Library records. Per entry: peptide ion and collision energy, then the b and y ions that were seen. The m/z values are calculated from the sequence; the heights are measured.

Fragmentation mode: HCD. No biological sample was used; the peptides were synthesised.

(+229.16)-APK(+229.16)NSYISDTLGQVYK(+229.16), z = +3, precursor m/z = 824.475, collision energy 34
{270.173, 10} y2(2+)|{301.207, 280} b1|{376.276, 430} y1|{378.263, 20} b3(2+)|{435.284, 60} b4(2+)|{478.800, 150} b5(2+)
{539.339, 620} y2|{560.332, 440} b6(2+)|{616.874, 360} b7(2+)|{638.407, 310} y3|{660.390, 130} b8(2+)|{717.903, 820} b9(2+)
{766.466, 120} y4|{768.427, 460} b10(2+)|{823.488, 520} y5|{824.969, 1000} b11(2+)|{853.480, 180} b12(2+)|{869.561, 20} b4
{917.509, 190} b13(2+)|{936.572, 110} y6|{956.593, 20} b5|{967.043, 90} b14(2+)|{1037.619, 130} y7|{1048.575, 20} b15(2+)
{1086.109, 110} y15(2+)|{1119.656, 20} b6|{1152.646, 30} y8|{1232.740, 20} b7|{1239.678, 70} y9|{1352.762, 20} y10
{1434.799, 20} b9|{1535.847, 10} b10

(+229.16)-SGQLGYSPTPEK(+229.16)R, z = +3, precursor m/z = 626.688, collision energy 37
{175.119, 430} y1|{266.692, 640} y2(2+)|{317.202, 170} b1|{331.213, 10} y3(2+)|{374.224, 110} b2|{379.740, 290} y4(2+)
{478.790, 390} y6(2+)|{502.282, 690} b3|{522.306, 280} y7(2+)|{532.377, 160} y2|{603.838, 90} y8(2+)|{615.366, 360} b4
{632.348, 240} y9(2+)|{661.419, 10} y3|{672.388, 1000} b5|{688.890, 160} y10(2+)|{752.920, 50} y11(2+)|{758.472, 270} y4
{781.430, 200} y12(2+)|{835.451, 400} b6|{852.472, 330} b12(2+)|{859.520, 60} y5|{922.483, 390} b7|{956.573, 350} y6
{1043.605, 170} y7|{1120.584, 80} b9|{1206.668, 40} y8|{1263.689, 120} y9|{1346.679, 60} b11|{1376.774, 40} y10

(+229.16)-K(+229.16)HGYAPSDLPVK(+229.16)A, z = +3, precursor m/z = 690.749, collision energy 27
{294.218, 30} b1(2+)|{322.221, 70} y4(2+)|{362.747, 70} b2(2+)|{391.258, 120} b3(2+)|{447.313, 90} y2|{472.790, 360} b4(2+)
{508.308, 800} b5(2+)|{528.319, 90} y8(2+)|{546.381, 50} y3|{556.834, 50} b6(2+)|{563.837, 20} y9(2+)|{587.428, 70} b1
{600.351, 60} b7(2+)|{643.434, 690} y4|{657.864, 1000} b8(2+)|{714.406, 490} b9(2+)|{724.487, 30} b2|{742.409, 30} y12(2+)
{756.518, 310} y5|{762.932, 30} b10(2+)|{812.467, 20} b11(2+)|{871.545, 40} y6|{944.572, 40} b4|{958.577, 200} y7
{1015.609, 100} b5|{1055.630, 230} y8|{1126.667, 60} y9|{1314.721, 20} b8|{1346.752, 30} y11|{1427.805, 20} b9

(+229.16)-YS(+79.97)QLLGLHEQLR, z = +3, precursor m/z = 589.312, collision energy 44
{175.119, 710} y1|{273.156, 100} y4(2+)|{288.203, 160} y2|{341.685, 800} y5(2+)|{393.234, 450} b1|{416.262, 560} y3
{426.738, 80} y7(2+)|{483.280, 40} y8(2+)|{545.304, 1000} y4|{560.232, 60} b2|{682.363, 710} y5|{688.290, 150} b3
{795.447, 140} y6|{801.375, 180} b4|{852.469, 720} y7|{914.459, 20} b5|{965.553, 220} y8|{971.480, 40} b6
{1078.637, 30} y9

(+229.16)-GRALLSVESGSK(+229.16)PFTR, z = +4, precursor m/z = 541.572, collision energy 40
{175.119, 1000} y1|{222.150, 417} b2(2+)|{257.669, 125} b3(2+)|{260.648, 42} y4(2+)|{276.167, 125} y2|{287.192, 42} b1
{314.211, 208} b4(2+)|{370.753, 167} b5(2+)|{414.269, 500} b6(2+)|{423.235, 42} y3|{439.276, 83} y5(2+)|{463.803, 375} b7(2+)
{482.793, 83} y6(2+)|{511.303, 250} y7(2+)|{514.330, 333} b3|{520.288, 792} y4|{528.324, 833} b8(2+)|{548.666, 1000} b12(3+)
{554.819, 917} y8(2+)|{571.840, 167} b9(2+)|{581.017, 42} b13(3+)|{600.351, 208} b10(2+)|{619.341, 958} y9(2+)|{627.414, 83} b4
{630.040, 167} b14(3+)|{643.867, 250} b11(2+)|{663.723, 417} b15(3+)|{668.875, 417} y10(2+)|{712.391, 750} y11(2+)|{740.498, 83} b5
{768.933, 250} y12(2+)|{822.496, 42} b12(2+)|{825.475, 83} y13(2+)|{827.530, 167} b6|{860.993, 83} y14(2+)|{1021.599, 42} y7
{1055.641, 83} b8|{1108.631, 125} y8|{1237.674, 83} y9|{1286.727, 83} b11

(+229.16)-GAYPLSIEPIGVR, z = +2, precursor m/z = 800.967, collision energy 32
{175.119, 312} y1|{287.192, 148} b1|{331.209, 49} y3|{358.229, 524} b2|{492.298, 16} y9(2+)|{521.292, 967} b3
{540.824, 33} y10(2+)|{541.346, 935} y5|{618.345, 33} b4|{622.356, 33} y11(2+)|{670.388, 82} y6|{731.429, 164} b5
{783.472, 82} y7|{818.461, 229} b6|{870.504, 164} y8|{931.545, 164} b7|{983.588, 82} y9|{1060.588, 754} b8
{1080.641, 1000} y10|{1157.640, 16} b9|{1243.704, 262} y11|{1270.724, 66} b10|{1314.742, 115} y12|{1327.746, 66} b11
{1426.814, 115} b12

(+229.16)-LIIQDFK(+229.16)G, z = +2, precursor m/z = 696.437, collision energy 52
{343.254, 1000} b1|{433.297, 80} y2|{456.338, 290} b2|{569.422, 50} b3|{580.366, 70} y3|{695.393, 10} y4
{697.481, 10} b4|{812.508, 20} b5|{823.451, 10} y5

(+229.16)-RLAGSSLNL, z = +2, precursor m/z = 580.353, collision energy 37
{132.102, 110} y1|{246.145, 260} y2|{314.211, 40} b4(2+)|{357.727, 80} b5(2+)|{359.229, 10} y3|{386.271, 70} b1
{401.243, 560} b6(2+)|{457.785, 450} b7(2+)|{499.355, 30} b2|{514.806, 1000} b8(2+)|{570.393, 30} b3|{627.414, 20} b4
{714.446, 40} b5|{801.478, 250} b6|{914.562, 140} b7|{1028.605, 70} b8